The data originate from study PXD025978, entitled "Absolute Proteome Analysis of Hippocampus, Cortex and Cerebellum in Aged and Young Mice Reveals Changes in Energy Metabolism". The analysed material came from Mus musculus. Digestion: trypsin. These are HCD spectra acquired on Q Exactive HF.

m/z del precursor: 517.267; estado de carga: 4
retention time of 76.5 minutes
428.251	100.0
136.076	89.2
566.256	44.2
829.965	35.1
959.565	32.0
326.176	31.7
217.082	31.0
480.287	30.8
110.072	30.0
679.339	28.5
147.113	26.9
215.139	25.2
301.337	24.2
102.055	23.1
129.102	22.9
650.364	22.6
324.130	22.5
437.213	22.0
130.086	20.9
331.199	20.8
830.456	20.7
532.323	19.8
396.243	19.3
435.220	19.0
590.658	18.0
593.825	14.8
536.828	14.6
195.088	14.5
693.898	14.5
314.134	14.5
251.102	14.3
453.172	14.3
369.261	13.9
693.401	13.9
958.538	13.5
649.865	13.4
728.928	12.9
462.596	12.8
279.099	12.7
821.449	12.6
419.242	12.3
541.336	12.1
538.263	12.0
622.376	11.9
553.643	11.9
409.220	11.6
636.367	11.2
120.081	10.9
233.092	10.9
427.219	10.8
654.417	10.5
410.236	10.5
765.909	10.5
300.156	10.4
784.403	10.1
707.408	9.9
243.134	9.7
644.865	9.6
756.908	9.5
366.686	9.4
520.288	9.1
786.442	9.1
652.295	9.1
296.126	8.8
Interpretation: YDESDNVLIRASRALTDK, good
Mods: none
Calculated monoisotopic mass: 2065.0440 Da
Bond coverage: 6 of 17
From protein: Mitochondrial import inner membrane translocase subunit TIM44 (Timm44, O35857)
Protein positions: 265-282
Species: Mus musculus
Residues whose order the peaks leave open: Y1-D2, N6-V7, L8-D17
Peak labels:
136.076: immonium Y
829.965: y15++
147.113: y1
102.055: immonium E
129.102: y1-H2O
130.086: y1-NH3
251.102: a2
728.928: y13++
279.099: b2
821.449: y15-NH3++
622.376: y11++
553.643: y15+++
786.442: y14++
Further peaks fit a co-eluting peptide: LEGHELPSELPAHLLPPSK (4+, m/z 516.78): b2 243.134, b3 300.156, y3 331.199, y4 428.251, b4 437.213, y5 541.336, b5 566.256, y6 654.417, b6 679.339, y9 959.565